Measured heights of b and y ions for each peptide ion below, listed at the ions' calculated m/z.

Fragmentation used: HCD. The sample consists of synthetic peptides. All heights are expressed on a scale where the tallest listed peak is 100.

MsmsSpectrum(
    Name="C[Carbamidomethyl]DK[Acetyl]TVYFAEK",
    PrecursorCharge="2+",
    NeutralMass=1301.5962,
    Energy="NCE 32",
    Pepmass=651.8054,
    mass=np.array([147.113,276.065,276.155,347.193,446.170,494.261,514.277,547.218,646.286,657.324,756.393,809.350,857.440,956.418,1027.546,1142.573]),
    y=np.array([30,29,26,49,63,54,8,14,8,76,56,6,100,1,45,22]),
    annotation=["y(1)","b(2)","y(2)","y(3)","b(3)","y(4)","y(8)²⁺","b(4)","b(5)","y(5)","y(6)","b(6)","y(7)","b(7)","y(8)","y(9)"]
)

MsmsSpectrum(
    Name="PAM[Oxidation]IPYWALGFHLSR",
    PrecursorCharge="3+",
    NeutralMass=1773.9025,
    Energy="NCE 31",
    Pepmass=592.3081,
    mass=np.array([169.097,175.119,256.651,262.151,316.133,330.185,358.696,375.235,415.238,429.217,450.756,512.294,526.269,543.796,625.327,659.362,673.854,689.333,716.384,730.396,803.914,829.468,839.432,875.412,900.505,946.449,1086.584,1116.555,1249.648,1346.700]),
    y=np.array([22,7,14,9,72,8,16,14,20,37,10,26,6,15,12,20,71,36,100,15,4,51,3,10,43,16,23,2,6,13]),
    annotation=["b(2)","y(1)","y(4)²⁺","y(2)","b(3)","y(5)²⁺","y(6)²⁺","y(3)","y(7)²⁺","b(4)","y(8)²⁺","y(4)","b(5)","y(9)²⁺","y(10)²⁺","y(5)","y(11)²⁺","b(6)","y(6)","y(12)²⁺","y(13)²⁺","y(7)","y(14)²⁺","b(7)","y(8)","b(8)","y(9)","b(10)","y(10)","y(11)"]
)

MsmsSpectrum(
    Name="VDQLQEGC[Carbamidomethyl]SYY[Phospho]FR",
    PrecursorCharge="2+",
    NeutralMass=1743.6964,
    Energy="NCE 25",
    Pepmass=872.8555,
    mass=np.array([175.119,322.187,343.161,456.245,565.217,584.304,713.346,728.280,765.808,815.312,975.343,1032.365,1161.407,1289.466,1402.550]),
    y=np.array([19,8,68,23,22,8,22,8,10,25,12,100,59,11,23]),
    annotation=["y(1)","y(2)","b(3)","b(4)","y(3)","b(5)","b(6)","y(4)","y(11)²⁺","y(5)","y(6)","y(7)","y(8)","y(9)","y(10)"]
)

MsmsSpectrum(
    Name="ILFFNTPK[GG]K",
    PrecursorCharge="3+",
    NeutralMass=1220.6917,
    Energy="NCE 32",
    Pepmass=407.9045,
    mass=np.array([147.113,227.175,243.655,294.179,374.244,389.251,486.303,587.351,701.394,848.462,995.531]),
    y=np.array([9,29,4,3,7,18,100,23,41,24,6]),
    annotation=["y(1)","b(2)","y(3)²⁺","y(4)²⁺","b(3)","y(2)","y(3)","y(4)","y(5)","y(6)","y(7)"]
)

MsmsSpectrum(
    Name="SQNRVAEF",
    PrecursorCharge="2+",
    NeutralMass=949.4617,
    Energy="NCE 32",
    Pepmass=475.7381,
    mass=np.array([166.086,216.098,243.625,293.159,295.129,328.677,330.141,366.166,393.199,486.242,585.310,621.336,656.347,735.378,785.390,863.437]),
    y=np.array([100,27,6,5,5,6,1,2,3,37,31,9,78,92,100,2]),
    annotation=["y(1)","b(2)","b(4)²⁺","b(5)²⁺","y(2)","b(6)²⁺","b(3)","y(3)","b(7)²⁺","b(4)","b(5)","y(5)","b(6)","y(6)","b(7)","y(7)"]
)

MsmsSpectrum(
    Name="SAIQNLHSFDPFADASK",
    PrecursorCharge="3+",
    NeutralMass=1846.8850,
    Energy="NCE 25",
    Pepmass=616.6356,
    mass=np.array([147.113,159.076,234.145,272.160,305.182,368.187,382.706,400.219,420.209,425.701,491.246,514.262,557.270,605.796,611.280,627.346,638.314,667.822,724.844,735.367,764.405,772.362,788.873,845.415,850.394,851.397,880.934,997.463,1084.495,1113.532,1221.553]),
    y=np.array([2,51,4,21,8,45,1,4,5,6,10,3,12,2,16,2,8,9,43,48,1,2,84,100,10,5,7,4,7,6,3]),
    annotation=["y(1)","b(2)","y(2)","b(3)","y(3)","y(7)²⁺","b(7)²⁺","b(4)","y(4)","y(8)²⁺","y(5)","b(5)","b(10)²⁺","b(11)²⁺","y(11)²⁺","b(6)","y(6)","y(12)²⁺","y(13)²⁺","y(7)","b(7)","b(14)²⁺","y(14)²⁺","y(15)²⁺","y(8)","b(16)²⁺","y(16)²⁺","y(9)","y(10)","b(10)","y(11)"]
)

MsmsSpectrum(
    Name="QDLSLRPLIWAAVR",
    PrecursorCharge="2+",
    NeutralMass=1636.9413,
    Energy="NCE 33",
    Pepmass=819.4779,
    mass=np.array([175.119,244.093,274.187,345.224,357.177,416.262,444.209,541.335,557.293,597.877,602.341,611.851,641.393,647.369,682.888,697.935,713.394,715.425,755.449,925.562,1036.615,1293.731,1364.769,1463.837]),
    y=np.array([23,6,1,2,5,2,2,2,1,2,5,4,2,3,1,100,6,1,3,25,5,3,4,7]),
    annotation=["y(1)","b(2)","y(2)","y(3)","b(3)","y(4)","b(4)","y(9)²⁺","b(5)","y(10)²⁺","y(5)","b(10)²⁺","y(11)²⁺","b(11)²⁺","b(12)²⁺","y(12)²⁺","b(6)","y(6)","y(13)²⁺","y(8)","b(9)","b(11)","b(12)","b(13)"]
)

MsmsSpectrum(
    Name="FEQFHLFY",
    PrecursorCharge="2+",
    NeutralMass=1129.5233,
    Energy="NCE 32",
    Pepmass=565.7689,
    mass=np.array([182.081,277.118,329.150,345.156,401.698,405.177,475.232,552.245,579.293,689.304,726.361,802.388,854.420,983.462]),
    y=np.array([100,37,21,13,7,14,1,5,22,41,9,42,17,15]),
    annotation=["y(1)","b(2)","y(2)","b(5)²⁺","b(6)²⁺","b(3)","b(7)²⁺","b(4)","y(4)","b(5)","y(5)","b(6)","y(6)","y(7)"]
)